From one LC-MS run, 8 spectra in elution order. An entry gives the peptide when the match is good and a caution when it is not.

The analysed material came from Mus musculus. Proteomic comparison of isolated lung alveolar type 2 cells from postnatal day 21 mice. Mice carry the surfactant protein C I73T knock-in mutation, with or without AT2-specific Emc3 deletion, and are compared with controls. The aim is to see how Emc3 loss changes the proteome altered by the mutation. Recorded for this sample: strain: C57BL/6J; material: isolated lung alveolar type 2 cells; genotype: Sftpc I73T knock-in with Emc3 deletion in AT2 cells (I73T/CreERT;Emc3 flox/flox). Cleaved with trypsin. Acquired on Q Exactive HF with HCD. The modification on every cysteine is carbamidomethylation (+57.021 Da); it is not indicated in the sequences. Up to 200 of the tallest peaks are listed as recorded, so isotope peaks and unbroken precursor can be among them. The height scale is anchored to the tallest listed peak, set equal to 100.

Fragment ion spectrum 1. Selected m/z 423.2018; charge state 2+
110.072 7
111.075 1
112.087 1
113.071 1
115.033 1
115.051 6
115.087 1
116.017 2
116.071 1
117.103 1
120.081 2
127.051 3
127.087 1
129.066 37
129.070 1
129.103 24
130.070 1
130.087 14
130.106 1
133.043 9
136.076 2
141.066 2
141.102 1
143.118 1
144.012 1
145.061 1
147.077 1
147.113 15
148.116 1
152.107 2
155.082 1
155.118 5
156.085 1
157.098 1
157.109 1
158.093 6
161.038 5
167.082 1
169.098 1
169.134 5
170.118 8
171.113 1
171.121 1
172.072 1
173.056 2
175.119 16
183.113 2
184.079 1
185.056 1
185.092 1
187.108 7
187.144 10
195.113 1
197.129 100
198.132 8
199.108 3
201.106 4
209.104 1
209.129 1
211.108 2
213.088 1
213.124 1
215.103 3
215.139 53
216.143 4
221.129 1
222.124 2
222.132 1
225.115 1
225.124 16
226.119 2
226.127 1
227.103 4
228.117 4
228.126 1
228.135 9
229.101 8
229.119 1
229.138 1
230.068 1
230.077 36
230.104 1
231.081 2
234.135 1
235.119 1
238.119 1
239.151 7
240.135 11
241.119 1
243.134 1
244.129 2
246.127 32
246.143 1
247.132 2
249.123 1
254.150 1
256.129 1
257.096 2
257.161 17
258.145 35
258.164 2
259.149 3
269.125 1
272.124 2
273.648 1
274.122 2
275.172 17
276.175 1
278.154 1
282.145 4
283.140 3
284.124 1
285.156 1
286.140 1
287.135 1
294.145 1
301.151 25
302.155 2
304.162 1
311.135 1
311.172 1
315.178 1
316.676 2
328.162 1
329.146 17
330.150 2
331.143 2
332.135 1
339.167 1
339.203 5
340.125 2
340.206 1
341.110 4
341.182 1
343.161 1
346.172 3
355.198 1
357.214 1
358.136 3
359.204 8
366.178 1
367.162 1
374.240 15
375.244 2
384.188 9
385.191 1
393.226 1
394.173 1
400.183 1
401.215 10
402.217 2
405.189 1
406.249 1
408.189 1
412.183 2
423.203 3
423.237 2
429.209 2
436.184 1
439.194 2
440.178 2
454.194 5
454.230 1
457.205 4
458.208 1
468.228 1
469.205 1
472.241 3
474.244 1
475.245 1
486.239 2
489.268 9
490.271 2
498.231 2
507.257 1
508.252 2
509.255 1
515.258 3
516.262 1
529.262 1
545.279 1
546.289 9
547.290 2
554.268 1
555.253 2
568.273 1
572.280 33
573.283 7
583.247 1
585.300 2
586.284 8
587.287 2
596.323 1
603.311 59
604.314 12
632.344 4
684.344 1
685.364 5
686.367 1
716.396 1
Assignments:
ion	m/z
y(1)	175.119
y(2)	304.162
y(3)	401.215
y(4)	515.258
y(5)	572.280
y(6)	685.364
b(2)	274.122
b(3)	331.143
y(1)-H2O	157.109
y(1)-NH3	158.093
y(2)-NH3	287.135
y(3)-NH3	384.188
y(4)-NH3	498.231
y(5)-H2O	554.268
y(5)-NH3	555.253
a(1)	133.043
a(2)	246.127
precursor^2+	423.203
immonium R-NH3	112.087
a(2) isotope	247.132
y(3)-NH3 isotope	385.191
y(3) isotope	402.217
y(4) isotope	516.262
y(5) isotope	573.283
y(6) isotope	686.367
Likeliest peptide: CLGNPER, 99%
Theoretical neutral mass: 844.3861 Da | Precursor mass error: +3.4 ppm | Cleavages seen: 6 of 6 | Protein match: V-type proton ATPase catalytic subunit A (Atp6v1a, P50516) | Position in protein: 394-400 | Neutral mass: 844.389 Da

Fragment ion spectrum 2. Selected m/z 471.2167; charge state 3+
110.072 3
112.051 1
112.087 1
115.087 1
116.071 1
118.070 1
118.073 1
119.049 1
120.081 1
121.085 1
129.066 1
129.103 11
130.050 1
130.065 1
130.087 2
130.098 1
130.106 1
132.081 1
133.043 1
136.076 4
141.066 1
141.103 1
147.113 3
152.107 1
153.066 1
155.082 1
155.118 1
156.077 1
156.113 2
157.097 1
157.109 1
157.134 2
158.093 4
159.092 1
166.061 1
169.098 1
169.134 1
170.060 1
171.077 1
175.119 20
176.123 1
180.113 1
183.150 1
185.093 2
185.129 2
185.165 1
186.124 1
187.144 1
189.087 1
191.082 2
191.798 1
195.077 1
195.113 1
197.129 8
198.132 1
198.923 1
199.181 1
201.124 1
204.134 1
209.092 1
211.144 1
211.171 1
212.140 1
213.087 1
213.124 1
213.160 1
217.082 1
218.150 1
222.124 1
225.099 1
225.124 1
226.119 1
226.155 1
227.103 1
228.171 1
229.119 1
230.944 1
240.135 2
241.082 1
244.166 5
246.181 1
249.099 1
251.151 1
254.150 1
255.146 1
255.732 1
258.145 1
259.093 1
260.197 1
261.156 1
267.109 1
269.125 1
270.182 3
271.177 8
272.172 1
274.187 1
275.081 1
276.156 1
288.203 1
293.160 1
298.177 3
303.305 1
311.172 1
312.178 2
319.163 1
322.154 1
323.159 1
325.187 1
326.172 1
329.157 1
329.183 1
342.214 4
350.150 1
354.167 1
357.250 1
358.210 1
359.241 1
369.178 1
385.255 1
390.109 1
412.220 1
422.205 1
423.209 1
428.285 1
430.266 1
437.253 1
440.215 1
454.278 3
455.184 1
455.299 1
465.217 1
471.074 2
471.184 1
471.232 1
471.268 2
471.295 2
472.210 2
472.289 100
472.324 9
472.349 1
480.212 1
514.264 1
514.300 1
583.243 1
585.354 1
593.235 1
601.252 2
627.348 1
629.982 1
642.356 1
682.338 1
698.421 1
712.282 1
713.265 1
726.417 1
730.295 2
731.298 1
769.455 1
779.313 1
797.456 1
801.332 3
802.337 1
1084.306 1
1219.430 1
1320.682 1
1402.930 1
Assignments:
ion	m/z
y(1)	175.119
y(2)	312.178
y(4)	601.252
y(5)	730.295
y(6)	801.332
y(7)^2+	465.217
b(2)	225.124
b(3)	354.167
b(6)	682.338
y(1)-H2O	157.109
y(1)-NH3	158.093
y(3)-NH3	455.184
y(4)-H2O	583.243
y(5)-H2O	712.282
y(5)-NH3	713.265
a(2)	197.129
a(3)	326.172
int EKA-H2O	311.172
int EKA	329.183
immonium H	110.072
immonium R-NH3	112.087
immonium C(cam)	133.043
y(1) isotope	176.123
a(2) isotope	198.132
y(5) isotope	731.298
y(6) isotope	802.337
Likeliest peptide: [Gln->pyro-Glu]-QLEEKAEECHR, 99%
Theoretical neutral mass: 1410.6198 Da | Precursor mass error: +6.0 ppm | Cleavages seen: 8 of 10 | Protein match: Cingulin (Cgn, P59242) | Position in protein: 383-393 | Neutral mass: 1410.628 Da

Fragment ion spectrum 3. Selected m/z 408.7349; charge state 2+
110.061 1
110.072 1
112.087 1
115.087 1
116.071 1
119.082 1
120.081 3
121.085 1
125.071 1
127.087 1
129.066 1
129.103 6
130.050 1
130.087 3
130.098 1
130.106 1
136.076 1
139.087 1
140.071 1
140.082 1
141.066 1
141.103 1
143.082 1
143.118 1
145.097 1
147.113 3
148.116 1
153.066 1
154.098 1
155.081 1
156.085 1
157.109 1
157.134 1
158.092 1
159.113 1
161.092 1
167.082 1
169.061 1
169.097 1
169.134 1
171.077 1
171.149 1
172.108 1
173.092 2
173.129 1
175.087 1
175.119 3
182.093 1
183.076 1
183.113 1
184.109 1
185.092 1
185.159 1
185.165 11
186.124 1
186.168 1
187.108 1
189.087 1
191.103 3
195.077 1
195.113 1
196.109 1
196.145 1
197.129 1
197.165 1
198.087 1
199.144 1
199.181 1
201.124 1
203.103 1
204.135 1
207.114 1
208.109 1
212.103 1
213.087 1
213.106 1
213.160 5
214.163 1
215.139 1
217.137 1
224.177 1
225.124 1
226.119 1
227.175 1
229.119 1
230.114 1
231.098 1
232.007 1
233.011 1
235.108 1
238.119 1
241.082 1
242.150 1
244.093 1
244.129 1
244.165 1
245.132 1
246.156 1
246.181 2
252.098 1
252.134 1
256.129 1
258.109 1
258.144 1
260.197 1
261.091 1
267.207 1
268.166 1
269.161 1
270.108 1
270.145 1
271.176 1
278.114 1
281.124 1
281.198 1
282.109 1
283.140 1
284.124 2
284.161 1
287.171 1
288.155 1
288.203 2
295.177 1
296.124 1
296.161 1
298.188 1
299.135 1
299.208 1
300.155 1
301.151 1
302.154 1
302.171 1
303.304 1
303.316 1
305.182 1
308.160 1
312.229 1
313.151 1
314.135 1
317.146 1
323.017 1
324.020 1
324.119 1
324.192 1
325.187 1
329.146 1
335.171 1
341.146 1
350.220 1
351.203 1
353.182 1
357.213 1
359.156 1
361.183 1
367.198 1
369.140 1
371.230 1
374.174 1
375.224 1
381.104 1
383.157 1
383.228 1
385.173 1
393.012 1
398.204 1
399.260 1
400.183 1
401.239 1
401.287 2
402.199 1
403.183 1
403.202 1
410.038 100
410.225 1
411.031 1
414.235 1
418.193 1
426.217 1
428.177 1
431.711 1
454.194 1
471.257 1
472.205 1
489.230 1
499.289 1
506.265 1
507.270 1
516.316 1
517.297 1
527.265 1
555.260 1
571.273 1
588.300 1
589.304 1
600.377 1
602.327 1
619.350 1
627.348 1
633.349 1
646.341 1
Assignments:
ion	m/z
y(1)	175.119
y(2)	288.203
y(4)	516.316
y(5)^2+	287.171
b(2)	244.129
b(3)	301.151
y(1)-H2O	157.109
y(1)-NH3	158.092
y(2)-NH3	271.176
y(4)-NH3	499.289
b(2)-H2O	226.119
b(3)-H2O	283.140
b(3)-NH3	284.124
b(5)-H2O^2+	256.129
immonium R-NH3	112.087
b(3) isotope	302.154
Likeliest peptide: DKGEVIR, 40%; alternatively KDGLDLR, 20%
Neutral mass: 815.455 Da

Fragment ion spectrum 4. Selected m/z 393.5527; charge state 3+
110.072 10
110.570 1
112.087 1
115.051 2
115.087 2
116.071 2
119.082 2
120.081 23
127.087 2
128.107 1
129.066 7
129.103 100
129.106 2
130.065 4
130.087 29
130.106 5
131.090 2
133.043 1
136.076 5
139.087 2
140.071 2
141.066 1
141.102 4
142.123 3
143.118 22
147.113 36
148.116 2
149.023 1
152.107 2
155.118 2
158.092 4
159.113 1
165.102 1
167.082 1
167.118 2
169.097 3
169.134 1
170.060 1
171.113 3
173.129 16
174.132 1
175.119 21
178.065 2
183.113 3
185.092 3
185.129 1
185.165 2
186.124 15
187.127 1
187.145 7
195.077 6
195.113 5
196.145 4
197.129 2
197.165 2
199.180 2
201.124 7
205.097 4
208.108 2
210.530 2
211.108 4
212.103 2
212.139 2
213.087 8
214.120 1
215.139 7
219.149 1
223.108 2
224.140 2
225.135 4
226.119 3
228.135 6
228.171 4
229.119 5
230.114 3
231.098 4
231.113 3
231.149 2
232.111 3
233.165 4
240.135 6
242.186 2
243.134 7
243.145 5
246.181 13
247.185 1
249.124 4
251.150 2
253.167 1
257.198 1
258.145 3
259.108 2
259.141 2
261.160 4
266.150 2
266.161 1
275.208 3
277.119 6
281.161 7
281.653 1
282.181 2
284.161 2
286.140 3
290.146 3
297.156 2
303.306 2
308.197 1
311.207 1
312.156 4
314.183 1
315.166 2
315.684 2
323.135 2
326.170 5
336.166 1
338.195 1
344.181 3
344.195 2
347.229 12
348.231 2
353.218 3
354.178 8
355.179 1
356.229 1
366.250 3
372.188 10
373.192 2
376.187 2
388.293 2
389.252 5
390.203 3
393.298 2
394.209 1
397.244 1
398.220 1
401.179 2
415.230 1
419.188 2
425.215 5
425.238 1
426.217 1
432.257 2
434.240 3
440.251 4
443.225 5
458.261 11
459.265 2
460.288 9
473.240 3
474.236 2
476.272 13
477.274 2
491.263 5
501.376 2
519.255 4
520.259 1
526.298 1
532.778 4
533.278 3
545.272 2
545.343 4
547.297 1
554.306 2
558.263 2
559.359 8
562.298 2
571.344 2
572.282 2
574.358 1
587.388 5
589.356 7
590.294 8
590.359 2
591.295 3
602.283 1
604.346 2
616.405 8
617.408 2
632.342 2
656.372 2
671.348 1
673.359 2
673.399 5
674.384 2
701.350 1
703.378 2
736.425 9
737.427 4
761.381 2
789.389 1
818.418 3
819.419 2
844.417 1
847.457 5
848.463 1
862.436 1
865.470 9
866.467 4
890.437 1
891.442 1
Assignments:
ion	m/z
y(1)	147.113
y(2)	246.181
y(3)	347.229
y(4)	476.272
y(5)	589.356
y(6)	736.425
y(7)	865.470
y(10)^2+	554.306
b(2)	129.066
b(4)	314.183
b(5)	443.225
b(6)	590.294
b(7)	703.378
y(1)-H2O	129.103
y(1)-NH3	130.087
y(2)-H2O	228.171
y(4)-H2O	458.261
y(5)-H2O	571.344
y(7)-H2O	847.457
b(4)-NH3	297.156
b(5)-H2O	425.215
b(6)-H2O	572.282
a(3)	158.092
a(5)	415.230
a(6)	562.298
int GGK	243.145
int GKE	315.166
int LET-H2O	326.170
int LET	344.181
int GGKE	372.188
int EFL	390.203
immonium F	120.081
y(1)-NH3 isotope	131.090
y(1) isotope	148.116
y(2) isotope	247.185
y(3) isotope	348.231
int GGKE isotope	373.192
b(5)-H2O isotope	426.217
y(4)-H2O isotope	459.265
y(4) isotope	477.274
y(5) isotope	590.359
b(6) isotope	591.295
y(6) isotope	737.427
y(7)-H2O isotope	848.463
y(7) isotope	866.467
Likeliest peptide: AGGKEFLETVK, 99%
Theoretical neutral mass: 1177.6343 Da | Precursor mass error: +1.7 ppm | Cleavages seen: 9 of 10 | Protein match: Core histone macro-H2A.2 (Macroh2a2, Q8CCK0) | Position in protein: 236-246 | Neutral mass: 1177.636 Da

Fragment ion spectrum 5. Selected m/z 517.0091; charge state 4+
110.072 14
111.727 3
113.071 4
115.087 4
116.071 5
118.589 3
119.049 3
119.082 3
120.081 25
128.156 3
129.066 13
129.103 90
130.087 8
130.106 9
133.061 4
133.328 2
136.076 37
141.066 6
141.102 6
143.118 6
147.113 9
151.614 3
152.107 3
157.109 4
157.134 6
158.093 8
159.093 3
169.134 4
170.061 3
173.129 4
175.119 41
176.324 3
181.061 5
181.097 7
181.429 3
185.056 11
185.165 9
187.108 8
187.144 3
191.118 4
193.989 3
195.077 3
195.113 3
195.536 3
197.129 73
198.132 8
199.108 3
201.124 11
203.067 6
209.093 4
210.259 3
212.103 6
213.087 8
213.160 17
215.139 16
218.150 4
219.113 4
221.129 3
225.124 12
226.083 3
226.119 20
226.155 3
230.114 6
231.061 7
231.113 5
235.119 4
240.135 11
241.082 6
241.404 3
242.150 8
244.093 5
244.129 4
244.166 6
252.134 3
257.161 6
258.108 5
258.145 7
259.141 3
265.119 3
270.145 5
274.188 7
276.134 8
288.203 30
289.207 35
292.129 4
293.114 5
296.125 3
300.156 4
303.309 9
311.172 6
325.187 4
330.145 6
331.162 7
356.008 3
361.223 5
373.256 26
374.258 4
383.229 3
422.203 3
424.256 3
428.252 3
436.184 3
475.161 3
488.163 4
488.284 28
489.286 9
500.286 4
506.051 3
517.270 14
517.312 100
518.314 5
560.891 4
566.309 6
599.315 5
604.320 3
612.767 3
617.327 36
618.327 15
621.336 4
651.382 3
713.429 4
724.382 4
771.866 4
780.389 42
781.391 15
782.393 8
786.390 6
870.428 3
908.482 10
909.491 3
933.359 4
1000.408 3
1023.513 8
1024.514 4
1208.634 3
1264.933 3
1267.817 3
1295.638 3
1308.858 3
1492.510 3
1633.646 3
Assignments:
ion	m/z
y(1)	175.119
y(2)	274.188
y(3)	373.256
y(4)	488.284
y(5)	617.327
y(6)	780.389
y(7)	908.482
y(8)	1023.513
y(10)^2+	604.320
y(1)-H2O	157.109
y(1)-NH3	158.093
y(2)-NH3	257.161
y(5)-H2O	599.315
y(12)-NH3^2+	724.382
b(2)-H2O	225.124
a(2)	215.139
int ALD	300.156
int KALD	428.252
int DDQE	488.163
immonium Y	136.076
y(3) isotope	374.258
y(4) isotope	489.286
y(5) isotope	618.327
y(6) isotope	781.391
y(6) 2nd isotope	782.393
y(7) isotope	909.491
y(8) isotope	1024.514
Likeliest peptide: ELDDQEKALDKYEDVVR, 99%
Theoretical neutral mass: 2064.0011 Da | Precursor mass error: +3.0 ppm | Cleavages seen: 9 of 16 | Protein match: Periplakin (Ppl, Q9R269) | Position in protein: 361-377 | Neutral mass: 2064.007 Da

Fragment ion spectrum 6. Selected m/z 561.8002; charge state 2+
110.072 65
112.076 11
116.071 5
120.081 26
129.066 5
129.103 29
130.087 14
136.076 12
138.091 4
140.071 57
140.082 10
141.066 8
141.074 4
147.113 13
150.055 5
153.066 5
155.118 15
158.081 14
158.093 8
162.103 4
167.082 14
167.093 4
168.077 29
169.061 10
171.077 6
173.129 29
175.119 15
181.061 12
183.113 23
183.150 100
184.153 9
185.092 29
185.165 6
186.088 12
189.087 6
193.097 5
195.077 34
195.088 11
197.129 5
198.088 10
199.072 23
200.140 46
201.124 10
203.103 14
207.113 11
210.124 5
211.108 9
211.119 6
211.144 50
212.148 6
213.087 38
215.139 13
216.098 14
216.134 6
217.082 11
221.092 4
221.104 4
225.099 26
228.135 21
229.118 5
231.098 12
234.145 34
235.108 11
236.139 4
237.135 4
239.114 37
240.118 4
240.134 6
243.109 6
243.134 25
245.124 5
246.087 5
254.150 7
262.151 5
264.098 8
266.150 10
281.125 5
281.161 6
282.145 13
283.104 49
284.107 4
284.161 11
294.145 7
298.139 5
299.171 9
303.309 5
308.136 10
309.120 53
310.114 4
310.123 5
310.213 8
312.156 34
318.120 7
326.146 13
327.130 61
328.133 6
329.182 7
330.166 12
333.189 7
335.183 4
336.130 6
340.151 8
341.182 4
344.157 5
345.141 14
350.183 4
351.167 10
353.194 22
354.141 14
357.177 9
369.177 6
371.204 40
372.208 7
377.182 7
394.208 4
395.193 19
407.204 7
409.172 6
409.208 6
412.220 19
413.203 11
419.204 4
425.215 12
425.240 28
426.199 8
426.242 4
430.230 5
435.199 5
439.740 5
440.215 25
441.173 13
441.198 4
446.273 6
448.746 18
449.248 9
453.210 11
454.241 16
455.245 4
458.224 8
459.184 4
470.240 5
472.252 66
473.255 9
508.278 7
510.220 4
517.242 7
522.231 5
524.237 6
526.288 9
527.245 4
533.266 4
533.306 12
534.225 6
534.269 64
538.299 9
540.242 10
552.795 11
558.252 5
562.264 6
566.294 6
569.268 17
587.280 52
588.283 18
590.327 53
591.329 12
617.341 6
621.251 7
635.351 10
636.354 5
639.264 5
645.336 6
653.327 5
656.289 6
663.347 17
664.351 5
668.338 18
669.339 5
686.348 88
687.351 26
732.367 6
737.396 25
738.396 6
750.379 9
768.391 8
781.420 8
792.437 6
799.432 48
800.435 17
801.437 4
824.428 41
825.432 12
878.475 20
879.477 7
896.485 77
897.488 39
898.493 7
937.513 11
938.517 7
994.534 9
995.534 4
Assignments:
ion	m/z
y(1)	175.119
y(2)	262.151
y(3)	333.189
y(4)	446.273
y(5)	533.306
y(6)	590.327
y(7)	737.396
y(8)	824.428
y(9)	937.513
y(10)	994.534
b(2)	186.088
b(3)	299.171
y(2)-NH3	245.124
b(2)-H2O	168.077
b(2)-NH3	169.061
b(3)-H2O	281.161
b(3)-NH3	282.145
b(4)-NH3	369.177
a(2)	158.093
precursor-H2O^2+	552.795
immonium F	120.081
y(6) isotope	591.329
y(7) isotope	738.396
y(8) isotope	825.432
y(9) isotope	938.517
y(10) isotope	995.534
Likeliest peptide: QGLSFGSLASR, 90%
Theoretical neutral mass: 1121.5829 Da | Precursor mass error: +2.6 ppm | Cleavages seen: 10 of 10 | Protein match: Mitochondrial import inner membrane translocase subunit TIM50 (Timm50, Q9D880) | Position in protein: 335-345 | Neutral mass: 1121.586 Da
Further peaks fit a co-eluting peptide: ETNLESLPLVDTHSK (3+), giving y(1) 147.113, b(2) 231.098, y(2) 234.145, b(3) 345.141, y(3) 371.204, b(4) 458.224, y(4) 472.252, y(5) 587.280, y(6) 686.348, y(7) 799.432, y(8) 896.485

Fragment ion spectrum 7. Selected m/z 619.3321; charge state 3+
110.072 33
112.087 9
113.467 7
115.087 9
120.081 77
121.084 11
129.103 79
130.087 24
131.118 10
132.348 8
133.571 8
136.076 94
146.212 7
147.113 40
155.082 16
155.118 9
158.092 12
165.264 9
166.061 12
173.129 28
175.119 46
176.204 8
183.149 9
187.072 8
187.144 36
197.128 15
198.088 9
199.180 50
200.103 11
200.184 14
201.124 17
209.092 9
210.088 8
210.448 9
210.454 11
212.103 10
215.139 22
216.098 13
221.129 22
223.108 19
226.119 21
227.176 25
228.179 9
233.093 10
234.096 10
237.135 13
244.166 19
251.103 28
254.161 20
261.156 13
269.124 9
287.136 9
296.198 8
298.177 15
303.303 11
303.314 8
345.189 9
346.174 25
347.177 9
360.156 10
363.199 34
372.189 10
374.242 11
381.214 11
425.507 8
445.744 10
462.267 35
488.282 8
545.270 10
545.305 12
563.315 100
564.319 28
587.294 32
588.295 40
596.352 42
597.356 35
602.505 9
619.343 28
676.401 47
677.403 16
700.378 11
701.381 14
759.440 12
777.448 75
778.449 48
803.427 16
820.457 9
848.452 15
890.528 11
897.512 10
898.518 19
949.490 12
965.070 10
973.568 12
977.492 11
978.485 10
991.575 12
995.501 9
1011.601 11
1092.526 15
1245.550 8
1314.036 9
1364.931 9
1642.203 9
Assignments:
ion	m/z
y(1)	175.119
y(3)	363.199
y(4)	462.267
y(5)	563.315
y(6)	676.401
y(7)	777.448
y(8)	890.528
y(9)	991.575
b(2)	251.103
y(1)-NH3	158.092
y(3)-H2O	345.189
y(5)-H2O	545.305
y(7)-H2O	759.440
y(9)-H2O	973.568
b(2)-H2O	233.093
b(3)-H2O	346.174
b(5)-H2O	545.270
a(2)	223.108
int QAS-H2O	269.124
int QAS	287.136
immonium R-NH3	112.087
immonium Y	136.076
b(3)-H2O isotope	347.177
y(5) isotope	564.319
y(6) isotope	677.403
y(7) isotope	778.449
Likeliest peptide: YSIQASSQTLTLTVTSR, 99%
Theoretical neutral mass: 1854.9687 Da | Precursor mass error: +3.1 ppm | Cleavages seen: 9 of 16 | Protein match: Calcium-activated chloride channel regulator 1 (Clca1, Q9D7Z6) | Position in protein: 567-583 | Neutral mass: 1854.974 Da

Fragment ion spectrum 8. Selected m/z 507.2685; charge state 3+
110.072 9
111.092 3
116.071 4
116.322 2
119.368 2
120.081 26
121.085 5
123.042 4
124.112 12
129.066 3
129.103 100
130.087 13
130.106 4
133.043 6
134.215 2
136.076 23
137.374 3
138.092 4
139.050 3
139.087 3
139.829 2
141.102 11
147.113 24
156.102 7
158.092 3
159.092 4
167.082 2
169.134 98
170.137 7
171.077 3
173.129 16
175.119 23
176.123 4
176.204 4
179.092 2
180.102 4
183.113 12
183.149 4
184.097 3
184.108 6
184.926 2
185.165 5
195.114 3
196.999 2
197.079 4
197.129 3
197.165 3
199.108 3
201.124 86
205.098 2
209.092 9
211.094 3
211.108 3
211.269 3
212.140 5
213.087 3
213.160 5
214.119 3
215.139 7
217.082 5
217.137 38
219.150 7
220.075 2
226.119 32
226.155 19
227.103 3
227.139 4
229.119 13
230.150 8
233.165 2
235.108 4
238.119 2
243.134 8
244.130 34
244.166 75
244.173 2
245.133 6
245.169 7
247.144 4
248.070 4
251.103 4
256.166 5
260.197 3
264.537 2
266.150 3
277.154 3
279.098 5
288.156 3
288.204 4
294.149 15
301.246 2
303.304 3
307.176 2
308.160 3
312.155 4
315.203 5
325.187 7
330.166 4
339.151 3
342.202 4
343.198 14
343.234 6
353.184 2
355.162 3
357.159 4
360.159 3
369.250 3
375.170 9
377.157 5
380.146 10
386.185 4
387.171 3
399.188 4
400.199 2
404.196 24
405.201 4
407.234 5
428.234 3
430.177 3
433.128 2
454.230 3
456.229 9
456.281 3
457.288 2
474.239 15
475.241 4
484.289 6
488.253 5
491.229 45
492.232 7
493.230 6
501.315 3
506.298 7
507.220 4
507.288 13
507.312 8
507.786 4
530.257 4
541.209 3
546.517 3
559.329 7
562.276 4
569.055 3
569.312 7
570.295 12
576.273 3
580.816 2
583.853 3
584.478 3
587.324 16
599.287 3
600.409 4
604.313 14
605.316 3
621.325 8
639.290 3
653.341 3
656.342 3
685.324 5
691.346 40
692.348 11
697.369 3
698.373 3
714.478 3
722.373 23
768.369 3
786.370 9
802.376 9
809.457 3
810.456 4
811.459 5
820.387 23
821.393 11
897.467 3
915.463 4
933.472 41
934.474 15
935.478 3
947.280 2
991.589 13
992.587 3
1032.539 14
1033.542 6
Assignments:
ion	m/z
y(1)	147.113
y(2)	244.166
y(3)	404.196
y(4)	491.229
y(5)	604.313
y(6)	691.346
y(7)	820.387
y(8)	933.472
y(9)	1032.539
y(10)^2+	580.816
b(3)	360.159
b(4)	488.253
b(5)	587.324
y(1)-H2O	129.103
y(1)-NH3	130.087
y(2)-H2O	226.155
y(2)-NH3	227.139
y(3)-H2O	386.185
y(3)-NH3	387.171
y(5)-NH3^2+	294.149
y(7)-H2O	802.376
y(8)-H2O	915.463
b(5)-H2O	569.312
b(5)-NH3	570.295
a(2)	217.137
a(5)	559.329
int SLS	288.156
int LES-H2O	312.155
int LES	330.166
int VLE	342.202
int DKV	343.198
int MDK	375.170
int DKVL	456.281
int MDKV	474.239
immonium C(cam)	133.043
y(1)-H2O isotope	130.106
y(2) isotope	245.169
y(3) isotope	405.201
int DKVL isotope	457.288
int MDKV isotope	475.241
y(4) isotope	492.232
y(5) isotope	605.316
y(6) isotope	692.348
y(7) isotope	821.393
y(8) isotope	934.474
y(8) 2nd isotope	935.478
y(9) isotope	1033.542
Likeliest peptide: LMDKVLESLSCPK, 98%
Theoretical neutral mass: 1518.7786 Da | Precursor mass error: +3.3 ppm | Cleavages seen: 10 of 12 | Protein match: GDH/6PGL endoplasmic bifunctional protein (H6pd, Q8CFX1) | Position in protein: 73-85 | Neutral mass: 1518.784 Da